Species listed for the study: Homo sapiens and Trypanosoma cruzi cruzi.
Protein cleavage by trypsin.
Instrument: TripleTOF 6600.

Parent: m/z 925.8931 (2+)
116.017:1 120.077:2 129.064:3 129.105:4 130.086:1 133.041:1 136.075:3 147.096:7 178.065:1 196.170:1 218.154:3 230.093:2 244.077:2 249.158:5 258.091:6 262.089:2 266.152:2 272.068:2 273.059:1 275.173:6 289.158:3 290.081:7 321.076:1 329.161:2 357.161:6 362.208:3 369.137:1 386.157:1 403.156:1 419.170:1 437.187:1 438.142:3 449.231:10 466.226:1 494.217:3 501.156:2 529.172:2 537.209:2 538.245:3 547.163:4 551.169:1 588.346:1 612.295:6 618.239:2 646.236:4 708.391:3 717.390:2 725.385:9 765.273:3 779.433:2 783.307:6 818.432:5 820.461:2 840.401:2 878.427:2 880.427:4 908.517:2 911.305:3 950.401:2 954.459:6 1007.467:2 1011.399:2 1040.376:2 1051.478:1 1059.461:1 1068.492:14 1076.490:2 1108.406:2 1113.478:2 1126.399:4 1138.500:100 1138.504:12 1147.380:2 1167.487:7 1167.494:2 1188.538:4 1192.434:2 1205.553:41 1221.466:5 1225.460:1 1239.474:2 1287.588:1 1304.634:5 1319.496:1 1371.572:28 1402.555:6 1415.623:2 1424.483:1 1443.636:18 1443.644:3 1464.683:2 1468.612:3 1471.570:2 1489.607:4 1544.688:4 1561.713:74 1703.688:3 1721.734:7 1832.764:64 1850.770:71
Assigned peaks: y(2) = 218.15, y(3) = 275.17, y(4) = 362.21, y(5) = 449.23, y(6) = 612.30, y(7) = 725.39, y(8) = 840.40, y(9) = 954.46, y(10) = 1068.49, y(11) = 1205.55, y(12) = 1304.63, y(14) = 1561.71, y(15) = 1721.73, b(2) = 290.08, b(4) = 547.16, b(5) = 646.24, b(6) = 783.31, b(9) = 1126.40, b(10) = 1239.47, b(11) = 1402.56, b(12) = 1489.61, y(1)-NH3 = 130.09, y(10)-NH3 = 1051.48, y(11)-NH3 = 1188.54, y(12)-NH3 = 1287.59, y(14)-NH3 = 1544.69, b(2)-H2O = 272.07, b(6)-H2O = 765.27, b(9)-H2O = 1108.41, b(10)-H2O = 1221.47, b(12)-H2O = 1471.57, a(2) = 262.09, a(5) = 618.24, int(PC[Carbamidomethyl]V) = 357.16, int(PC[Carbamidomethyl]VH) = 494.22, imm(Y) = 136.08
Matches: {"EC[Carbamidomethyl]PC[Carbamidomethyl]VHNNDLYSSGAK": 0.99}
Elemental formula: C75H115N23O28S2
Precursor error: -0.4 ppm
Backbone bonds with an ion: 13 of 15
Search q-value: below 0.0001
Protein match: Mucin-2 (MUC2, Q02817)
Precursor neutral mass: 1849.772 Da
Stretches of unproven order: P3-C4, A15-K16